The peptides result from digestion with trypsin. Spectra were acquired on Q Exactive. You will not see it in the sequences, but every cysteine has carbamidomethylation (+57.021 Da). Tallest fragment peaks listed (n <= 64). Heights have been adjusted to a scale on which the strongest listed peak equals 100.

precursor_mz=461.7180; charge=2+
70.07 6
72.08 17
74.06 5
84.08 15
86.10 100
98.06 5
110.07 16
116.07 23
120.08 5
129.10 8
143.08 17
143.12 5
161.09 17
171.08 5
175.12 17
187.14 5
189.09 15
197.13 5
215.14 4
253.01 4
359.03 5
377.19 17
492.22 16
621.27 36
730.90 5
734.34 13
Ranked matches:
1. STIEDMAR, probability 0.99
Molecular formula: C36H63N11O15S
Calculated monoisotopic mass: 921.4226 Da
Precursor mass error: -1.2 ppm
Intensity explained: 62%
Bond coverage: 5 of 7
Fragment assignments: immonium T (74.06); immonium L/I (86.10); a2 (161.09); b2-H2O (171.08); y1 (175.12); b2 (189.09); y3 (377.19); y4 (492.22); y5 (621.27); y6 (734.34)